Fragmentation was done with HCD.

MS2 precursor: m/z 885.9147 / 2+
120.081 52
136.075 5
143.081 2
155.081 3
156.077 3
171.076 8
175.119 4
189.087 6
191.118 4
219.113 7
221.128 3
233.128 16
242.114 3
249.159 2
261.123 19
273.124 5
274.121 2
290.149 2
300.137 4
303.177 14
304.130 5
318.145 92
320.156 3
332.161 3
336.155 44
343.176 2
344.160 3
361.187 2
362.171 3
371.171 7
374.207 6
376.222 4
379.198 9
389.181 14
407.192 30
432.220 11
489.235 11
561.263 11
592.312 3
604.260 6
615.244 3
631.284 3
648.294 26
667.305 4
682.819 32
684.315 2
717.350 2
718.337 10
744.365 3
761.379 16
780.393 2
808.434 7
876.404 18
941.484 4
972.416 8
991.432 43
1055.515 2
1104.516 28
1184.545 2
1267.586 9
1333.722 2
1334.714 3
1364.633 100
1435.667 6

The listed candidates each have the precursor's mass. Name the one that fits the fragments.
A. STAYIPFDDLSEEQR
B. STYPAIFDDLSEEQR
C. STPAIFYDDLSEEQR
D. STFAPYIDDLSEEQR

Answer: D

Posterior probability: 0.99
Peak assignments:
120.081 imm(F)
136.075 imm(Y)
171.076 b_2-H2O
175.119 y_1
189.087 b_2
191.118 int. FA-CO
219.113 int. FA
233.128 int. PY-CO
261.123 int. PY
303.177 y_2
318.145 b_3-H2O
332.161 int. APY
336.155 b_3
374.207 int. PYI
379.198 a_4
389.181 b_4-H2O
407.192 b_4
432.220 y_3
489.235 int. PYID
561.263 y_4
604.260 int. PYIDD
648.294 y_5
667.305 b_6
682.819 y_11²⁺
717.350 int. PYIDDL
718.337 y_12²⁺
761.379 y_6
780.393 b_7
876.404 y_7
991.432 y_8
1104.516 y_9
1267.586 y_10
1364.633 y_11
1435.667 y_12